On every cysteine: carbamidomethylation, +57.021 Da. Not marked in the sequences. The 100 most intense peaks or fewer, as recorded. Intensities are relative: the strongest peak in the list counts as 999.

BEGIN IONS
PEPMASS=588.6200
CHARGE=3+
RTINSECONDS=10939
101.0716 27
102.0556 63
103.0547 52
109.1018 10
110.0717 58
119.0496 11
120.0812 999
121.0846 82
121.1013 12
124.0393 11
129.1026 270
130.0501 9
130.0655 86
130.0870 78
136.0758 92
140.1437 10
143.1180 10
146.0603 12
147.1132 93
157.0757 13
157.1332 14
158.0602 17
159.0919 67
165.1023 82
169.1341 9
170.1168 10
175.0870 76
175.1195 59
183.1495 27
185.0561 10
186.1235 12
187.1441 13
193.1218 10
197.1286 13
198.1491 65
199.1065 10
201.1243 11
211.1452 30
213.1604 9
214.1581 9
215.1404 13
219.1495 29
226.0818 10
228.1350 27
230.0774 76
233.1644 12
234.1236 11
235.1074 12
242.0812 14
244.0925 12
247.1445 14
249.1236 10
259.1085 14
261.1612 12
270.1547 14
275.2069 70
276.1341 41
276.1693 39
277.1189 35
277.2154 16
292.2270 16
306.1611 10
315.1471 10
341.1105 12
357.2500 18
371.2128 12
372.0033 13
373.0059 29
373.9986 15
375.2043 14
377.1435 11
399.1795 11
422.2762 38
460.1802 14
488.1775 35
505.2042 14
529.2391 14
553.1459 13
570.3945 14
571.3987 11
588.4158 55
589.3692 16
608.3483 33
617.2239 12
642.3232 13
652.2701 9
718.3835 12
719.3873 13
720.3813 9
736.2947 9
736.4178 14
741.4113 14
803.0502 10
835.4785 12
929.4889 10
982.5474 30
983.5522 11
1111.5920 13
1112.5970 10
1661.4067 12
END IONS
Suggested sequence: FQDN[Deamidated]FEFVQWFKK
Confidence in the match: 0.75
Not ruled out: FQDNFEFVQWFKK isolated at M+1 0.15
Source protein: Microtubule-associated protein RP/EB family member 1 (MAPRE1, Q15691)
Protein positions: 101-113
Neutral mass: 1762.838 Da
Assigned peaks for the first candidate: 120.0812 imm(F); 129.1026 y1-18; 147.1132 y1; 121.0846 imm(F)+i; 130.0870 y1-17; 275.2069 y2; 159.0919 imm(W); 102.0556 imm(E); 276.1341 b2; 276.1693 internal FK; 422.2762 y3; 488.1775 b4-18; 277.1189 internal FE; 608.3483 y4; 982.5474 y7; 219.1495 internal FV-28; 228.1350 internal VQ; 101.0716 imm(Q); 259.1085 b2-17; 375.2043 internal FVQ; 247.1445 internal FV; 736.4178 y5; 1111.5920 y8; 719.3873 y5-17; 835.4785 y6; 244.0925 internal QD; 983.5522 y7+i; 249.1236 internal FE-28; 315.1471 internal QW; 1112.5970 y8+i

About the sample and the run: The sample originates from Homo sapiens. The digest was prepared with trypsin. MS/MS fragmentation: HCD.